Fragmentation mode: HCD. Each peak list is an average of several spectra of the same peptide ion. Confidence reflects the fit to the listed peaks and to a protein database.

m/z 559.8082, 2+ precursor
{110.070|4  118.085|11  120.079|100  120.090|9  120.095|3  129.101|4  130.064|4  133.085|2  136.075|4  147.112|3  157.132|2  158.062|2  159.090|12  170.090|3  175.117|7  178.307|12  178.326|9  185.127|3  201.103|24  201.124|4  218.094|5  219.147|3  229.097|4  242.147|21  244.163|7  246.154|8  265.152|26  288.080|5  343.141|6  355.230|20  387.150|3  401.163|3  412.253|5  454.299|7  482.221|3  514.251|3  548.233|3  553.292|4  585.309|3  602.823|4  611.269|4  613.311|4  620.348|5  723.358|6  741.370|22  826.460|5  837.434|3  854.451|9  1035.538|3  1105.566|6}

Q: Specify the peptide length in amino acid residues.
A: It contains 10 residues.

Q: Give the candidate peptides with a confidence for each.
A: IQLVGDDLFV
Confidence: 0.99

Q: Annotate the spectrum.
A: y1 at 118.085 | immonium F at 120.079 | b2 at 242.147 | y2 at 265.152 | int. GDD at 288.080 | b3 at 355.230 | int. VGDD at 387.150 | int. GDDL at 401.163 | b4 at 454.299 | b7-18 at 723.358 | b7 at 741.370 | a8 at 826.460 | b8-17 at 837.434 | b8 at 854.451